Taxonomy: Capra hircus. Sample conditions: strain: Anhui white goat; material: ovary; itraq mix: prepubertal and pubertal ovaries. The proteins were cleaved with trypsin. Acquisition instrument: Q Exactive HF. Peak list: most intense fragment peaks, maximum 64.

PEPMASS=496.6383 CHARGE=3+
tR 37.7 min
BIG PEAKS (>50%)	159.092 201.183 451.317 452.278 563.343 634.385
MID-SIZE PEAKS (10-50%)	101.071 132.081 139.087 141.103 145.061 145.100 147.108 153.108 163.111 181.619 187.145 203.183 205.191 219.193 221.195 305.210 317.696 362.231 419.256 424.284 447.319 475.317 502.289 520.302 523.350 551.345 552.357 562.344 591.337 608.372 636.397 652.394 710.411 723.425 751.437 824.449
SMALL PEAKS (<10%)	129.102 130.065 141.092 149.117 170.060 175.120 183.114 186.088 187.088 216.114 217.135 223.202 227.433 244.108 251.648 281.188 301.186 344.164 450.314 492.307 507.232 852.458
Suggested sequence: [+304.2054]-FVTISGQK[+304.2054]
Reliability: 0.99
Also possible: none
Mods: an iTRAQ 8-plex tag on the N-terminus and an iTRAQ 8-plex tag on K8 | Calculated mass: 1486.8969 Da | Error: -2.6 ppm | Bonds covered: 6 of 7 | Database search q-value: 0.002 | Precursor neutral mass: 1486.893 Da
Annotation: 101.071 imm. Q | 305.210 intact tag | 424.284 a1+ | 451.317 y1+ | 452.278 b1+ | 523.350 a2+ | 551.345 b2+ | 562.344 y2-NH3+ | 634.385 b3-H2O+ | 636.397 y3+ | 652.394 b3+ | 723.425 y4+